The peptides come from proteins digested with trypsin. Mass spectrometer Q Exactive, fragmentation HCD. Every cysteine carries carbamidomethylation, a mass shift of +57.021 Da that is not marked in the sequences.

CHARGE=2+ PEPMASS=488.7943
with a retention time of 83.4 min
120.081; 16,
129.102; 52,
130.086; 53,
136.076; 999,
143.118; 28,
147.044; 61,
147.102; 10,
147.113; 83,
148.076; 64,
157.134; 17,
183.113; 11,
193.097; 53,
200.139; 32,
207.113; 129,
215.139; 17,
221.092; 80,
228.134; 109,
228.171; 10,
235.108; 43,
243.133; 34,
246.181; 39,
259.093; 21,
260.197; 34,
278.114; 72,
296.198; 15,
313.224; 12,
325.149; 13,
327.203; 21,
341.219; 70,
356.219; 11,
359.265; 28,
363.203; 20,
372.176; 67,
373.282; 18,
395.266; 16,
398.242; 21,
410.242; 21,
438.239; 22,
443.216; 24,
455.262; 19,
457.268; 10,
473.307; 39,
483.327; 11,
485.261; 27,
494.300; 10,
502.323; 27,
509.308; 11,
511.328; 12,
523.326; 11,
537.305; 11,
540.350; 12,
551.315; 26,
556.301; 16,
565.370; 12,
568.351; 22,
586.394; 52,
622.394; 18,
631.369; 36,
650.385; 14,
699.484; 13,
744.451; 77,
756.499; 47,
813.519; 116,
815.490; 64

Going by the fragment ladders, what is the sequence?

Charge 2+ and m/z 488.7943 put the neutral mass of the precursor at 975.574 Da.

y ladder, read from the C-terminal end, beginning with water plus a proton (19.018):
y1 147.113: +128.095 = K
y2 246.181: +99.068 = V
y3 359.265: +113.084 = L/I
y4 473.307: +114.042 = N
y5 586.394: +113.087 = L/I
y7 756.499: +170.105 = maybe A + V, or G + L/I; order not shown
y8 813.519: +57.020 = G
Beyond the last y ion, up to the whole peptide (MH+): 163.06 = Y

Starting from a proton (1.007), the b series reads from the N-terminus:
b2 221.092: +220.085 = maybe G + Y; order not shown
b3 278.114: +57.022 = G

Given the precursor mass, the b ion at 278.114 and the y ion at 586.394 break bonds that are 113.08 apart: L/I

YGGLLNLVK matches; calculated mass 975.575 Da. The mass differences alone cannot distinguish L from I.

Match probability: 0.99
Fragment ions:
- Y immonium, 136.076
- y8, 813.519
- internal LN, 228.134
- y1, 147.113
- b2, 221.092
- b3, 278.114
- internal LLN, 341.219
- y1-NH3, 130.086
- a2, 193.097
- y1-H2O, 129.102
- y5, 586.394
- y7, 756.499
- y4, 473.307
- y2, 246.181
- internal LN-CO, 200.139
- y3, 359.265
- internal NLV, 327.203
- internal GLLN, 398.242
- y2-H2O, 228.171